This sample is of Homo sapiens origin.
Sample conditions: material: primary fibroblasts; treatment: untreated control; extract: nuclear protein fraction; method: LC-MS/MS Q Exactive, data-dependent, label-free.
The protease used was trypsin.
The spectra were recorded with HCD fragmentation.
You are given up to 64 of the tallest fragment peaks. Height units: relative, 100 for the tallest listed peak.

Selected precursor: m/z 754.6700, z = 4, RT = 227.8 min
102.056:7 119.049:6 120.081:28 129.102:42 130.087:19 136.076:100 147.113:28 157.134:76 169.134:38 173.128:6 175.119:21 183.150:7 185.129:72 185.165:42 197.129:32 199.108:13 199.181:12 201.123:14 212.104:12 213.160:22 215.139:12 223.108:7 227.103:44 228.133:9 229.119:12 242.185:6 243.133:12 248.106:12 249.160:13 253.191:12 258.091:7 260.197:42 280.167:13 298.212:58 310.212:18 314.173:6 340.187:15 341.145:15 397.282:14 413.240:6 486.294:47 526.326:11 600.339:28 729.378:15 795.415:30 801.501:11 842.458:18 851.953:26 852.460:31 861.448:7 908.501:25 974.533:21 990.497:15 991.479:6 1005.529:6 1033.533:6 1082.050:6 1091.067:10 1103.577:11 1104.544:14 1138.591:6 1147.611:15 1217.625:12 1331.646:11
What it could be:
* ALLVEPVINSYLLAERDLYLENPEIK via the M+1 peak, 0.70
* ALLVEPVIN(deam)SYLLAERDLYLENPEIK, 0.15
Species: Homo sapiens
Precursor neutral mass: 3014.651 Da (M+1 peak)
Labelled peaks, assuming the first:
imm(E): 102.056
y1-H2O: 129.102
y1-NH3: 130.087
imm(Y): 136.076
y1: 147.113
a2: 157.134
int PV-CO: 169.134
b2: 185.129
int LV-CO: 185.165
int PV: 197.129
int EP-CO: 199.108
int VE-CO: 201.123
int NP: 212.104
int LV: 213.160
int LE-CO: 215.139
int EP: 227.103
int IN: 228.133
int VE: 229.119
y2-H2O: 242.185
int LE: 243.133
y2: 260.197
b3: 298.212
int PVI: 310.212
int LAE: 314.173
int PEI: 340.187
int ENP: 341.145
b4: 397.282
y4: 486.294
b5: 526.326
y5: 600.339
y6: 729.378
y13(2+): 795.415
y7: 842.458
y14(2+): 851.953
y14(2+) isotope: 852.460
y15(2+): 908.501
y8: 1005.529
y18-NH3(2+): 1082.050
y19-NH3(2+): 1138.591